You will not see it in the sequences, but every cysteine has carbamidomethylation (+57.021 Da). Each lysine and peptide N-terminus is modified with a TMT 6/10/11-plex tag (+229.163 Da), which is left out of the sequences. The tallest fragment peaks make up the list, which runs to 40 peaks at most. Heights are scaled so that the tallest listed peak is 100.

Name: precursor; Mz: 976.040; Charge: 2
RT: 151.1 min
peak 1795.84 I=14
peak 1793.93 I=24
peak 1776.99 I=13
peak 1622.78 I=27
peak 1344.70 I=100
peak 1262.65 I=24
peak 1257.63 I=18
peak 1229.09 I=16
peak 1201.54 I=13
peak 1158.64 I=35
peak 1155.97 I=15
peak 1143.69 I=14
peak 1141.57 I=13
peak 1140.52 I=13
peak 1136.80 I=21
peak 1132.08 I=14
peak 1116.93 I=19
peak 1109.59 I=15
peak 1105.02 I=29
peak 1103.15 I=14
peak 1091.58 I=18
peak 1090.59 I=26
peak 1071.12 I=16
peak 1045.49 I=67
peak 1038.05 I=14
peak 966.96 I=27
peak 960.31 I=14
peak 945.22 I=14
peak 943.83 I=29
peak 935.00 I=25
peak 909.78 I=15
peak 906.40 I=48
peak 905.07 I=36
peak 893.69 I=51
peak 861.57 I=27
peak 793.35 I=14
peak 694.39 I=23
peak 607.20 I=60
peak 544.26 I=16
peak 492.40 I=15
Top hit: VYDSVLALSTEVQAAR
P(correct): 99%
Modified residues: only the fixed ones
Chemical formula: C83[13C]4H144N21[15N]O28
Calculated mass: 1950.0625 Da
Share of listed intensity explained: 56%
Backbone bonds with an ion: 9 of 15
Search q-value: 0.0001
Observed mass: 1950.065 Da
Peaks accounted for:
* 492.40 = b2
* 544.26 = y5
* 607.20 = b3
* 694.39 = b4
* 793.35 = b5
* 861.57 = y8
* 906.40 = b6
* 966.96 = parent-H2O^2
* 1045.49 = y10
* 1090.59 = b8
* 1091.58 = b8 13C
* 1140.52 = y11-H2O
* 1141.57 = y11-NH3
* 1158.64 = y11
* 1257.63 = y12
* 1344.70 = y13
* 1622.78 = y15
* 1776.99 = b15

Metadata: The analysed material came from Homo sapiens. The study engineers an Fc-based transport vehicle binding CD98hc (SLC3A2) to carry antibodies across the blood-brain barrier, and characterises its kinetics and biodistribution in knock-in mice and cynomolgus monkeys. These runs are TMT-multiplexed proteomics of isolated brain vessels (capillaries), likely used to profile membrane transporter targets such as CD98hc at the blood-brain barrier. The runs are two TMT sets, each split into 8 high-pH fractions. The enzyme used for digestion was trypsin. Acquisition: CID on Orbitrap Fusion. The fragment scans are low resolution (about ±0.5 m/z).